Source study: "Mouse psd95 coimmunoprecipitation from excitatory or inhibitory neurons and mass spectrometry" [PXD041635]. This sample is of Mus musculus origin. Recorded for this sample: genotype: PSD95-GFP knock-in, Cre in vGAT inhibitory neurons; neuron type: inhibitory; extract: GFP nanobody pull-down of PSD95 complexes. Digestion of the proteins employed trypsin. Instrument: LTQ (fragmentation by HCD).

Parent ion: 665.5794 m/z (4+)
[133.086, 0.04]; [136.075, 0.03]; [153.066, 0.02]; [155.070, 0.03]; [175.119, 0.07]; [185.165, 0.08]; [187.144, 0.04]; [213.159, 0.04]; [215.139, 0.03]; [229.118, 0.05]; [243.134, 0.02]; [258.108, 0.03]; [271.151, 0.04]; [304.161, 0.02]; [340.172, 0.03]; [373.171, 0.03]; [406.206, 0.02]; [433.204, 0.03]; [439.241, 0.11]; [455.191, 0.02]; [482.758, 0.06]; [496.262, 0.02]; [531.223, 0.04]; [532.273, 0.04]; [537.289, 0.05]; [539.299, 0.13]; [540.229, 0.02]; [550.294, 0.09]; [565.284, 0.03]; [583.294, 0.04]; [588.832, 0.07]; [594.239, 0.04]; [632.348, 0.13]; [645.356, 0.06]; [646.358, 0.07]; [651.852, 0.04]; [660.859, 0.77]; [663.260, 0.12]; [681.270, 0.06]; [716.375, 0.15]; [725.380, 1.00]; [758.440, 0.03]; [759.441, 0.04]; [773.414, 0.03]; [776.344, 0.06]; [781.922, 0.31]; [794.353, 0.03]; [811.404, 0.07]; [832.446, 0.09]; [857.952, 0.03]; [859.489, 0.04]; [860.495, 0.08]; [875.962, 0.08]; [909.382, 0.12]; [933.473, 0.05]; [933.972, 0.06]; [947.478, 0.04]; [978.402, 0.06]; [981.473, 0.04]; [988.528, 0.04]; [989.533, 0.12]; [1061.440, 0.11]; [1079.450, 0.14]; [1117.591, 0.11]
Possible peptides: {"RNS(ph)VGSLDSTIEGSVISSPRPHQR": "98%"}
Share of listed intensity explained: 79% | Bonds covered: 16 of 23 | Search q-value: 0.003 | Species: Mus musculus | Precursor neutral mass: 2658.288 Da | Residues the ladder does not order: R1-N2, S3-G5, S18-R20, P21-Q23
Annotated peaks: 175.119 (y(1)) | 185.165 (internal-VI-CO) | 187.144 (internal-TI-CO) | 213.159 (internal-VI) | 215.139 (internal-TI) | 229.118 (internal-LD) | 243.134 (internal-IE) | 271.151 (b(2)) | 340.172 (b(3)-H3PO4) | 373.171 (internal-GSLD) | 406.206 (b(8)-H3PO4(2+)) | 439.241 (y(7)(2+)) | 455.191 (b(8)(2+)) | 482.758 (y(8)(2+)) | 496.262 (b(5)-H3PO4) | 537.289 (y(4)) | 539.299 (y(9)(2+)) | 540.229 (b(10)-H2O(2+)) | 583.294 (b(6)-H3PO4) | 588.832 (y(10)(2+)) | 594.239 (b(5)) | 632.348 (y(11)(2+)) | 651.852 (y(12)-H2O(2+)) | 660.859 (y(12)(2+)) | 663.260 (b(6)-H2O) | 681.270 (b(6)) | 716.375 (y(13)-H2O(2+)) | 725.380 (y(13)(2+)) | 773.414 (y(6)-NH3) | 776.344 (b(7)-H2O) | 781.922 (y(14)(2+)) | 794.353 (b(7)) | 811.404 (b(8)-H3PO4) | 832.446 (y(15)(2+)) | 875.962 (y(16)(2+)) | 909.382 (b(8)) | 933.473 (y(17)(2+)) | 933.972 (y(17)(2+) 13C) | 947.478 (y(8)-NH3) | 978.402 (b(9)-H2O) | 1079.450 (b(10)-H2O)